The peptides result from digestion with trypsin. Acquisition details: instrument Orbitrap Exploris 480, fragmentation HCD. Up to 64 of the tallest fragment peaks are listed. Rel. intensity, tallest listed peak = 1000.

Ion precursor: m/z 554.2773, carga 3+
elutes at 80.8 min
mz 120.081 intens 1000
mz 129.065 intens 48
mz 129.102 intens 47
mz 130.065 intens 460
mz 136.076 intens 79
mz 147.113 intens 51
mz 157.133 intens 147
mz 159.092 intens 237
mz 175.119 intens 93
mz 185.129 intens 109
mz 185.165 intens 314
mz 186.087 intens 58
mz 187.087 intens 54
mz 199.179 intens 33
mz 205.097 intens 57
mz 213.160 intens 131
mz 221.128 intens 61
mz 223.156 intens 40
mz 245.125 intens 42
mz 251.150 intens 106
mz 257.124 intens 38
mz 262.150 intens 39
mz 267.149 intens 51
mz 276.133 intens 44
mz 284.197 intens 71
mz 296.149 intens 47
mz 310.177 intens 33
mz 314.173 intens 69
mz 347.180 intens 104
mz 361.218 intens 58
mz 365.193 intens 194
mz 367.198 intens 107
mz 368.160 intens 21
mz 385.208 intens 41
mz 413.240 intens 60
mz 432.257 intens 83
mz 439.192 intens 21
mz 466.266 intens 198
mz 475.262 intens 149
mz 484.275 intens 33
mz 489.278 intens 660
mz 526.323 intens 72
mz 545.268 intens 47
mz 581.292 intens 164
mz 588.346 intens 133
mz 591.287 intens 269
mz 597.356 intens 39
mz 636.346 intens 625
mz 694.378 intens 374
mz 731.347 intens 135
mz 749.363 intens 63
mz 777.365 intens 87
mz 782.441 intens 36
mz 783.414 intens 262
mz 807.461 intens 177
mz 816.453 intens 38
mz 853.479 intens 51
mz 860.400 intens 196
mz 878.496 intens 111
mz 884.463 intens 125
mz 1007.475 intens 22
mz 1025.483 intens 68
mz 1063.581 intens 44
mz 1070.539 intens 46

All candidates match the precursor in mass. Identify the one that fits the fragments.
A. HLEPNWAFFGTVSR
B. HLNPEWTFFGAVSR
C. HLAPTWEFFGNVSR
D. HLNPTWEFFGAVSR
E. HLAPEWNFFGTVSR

Candidate B. b and y ions matched to peaks: 9 for A, 15 for B, 5 for C, 11 for D and 4 for E.

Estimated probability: 0.99
Peak assignments:
F immonium 120.08
internal GA 129.07
W immonium 159.09
y1 175.12
internal FG 205.10
a2 223.16
y2-17 245.13
b2 251.15
y2 262.15
internal FGA 276.13
b5(2+) 296.15
b3-18 347.18
y3 361.22
b3 365.19
y4 432.26
y5 489.28
b5 591.29
y6 636.35
b6 777.37
y7 783.41
b7-18 860.40
y8 884.46
b8-18 1007.48
b8 1025.48
y9 1070.54
Probable second peptide in the scan: VIAIEAGQAIIDVGYK, charge 3, m/z 553.98; its peaks: y1 147.11, b2 213.16, b3 284.20, y2 310.18, y3 367.20, y4 466.27, b5 526.32, y5 581.29, b6 597.36, y6 694.38, b8 782.44, y7 807.46, b9 853.48, y8 878.50, y10 1063.58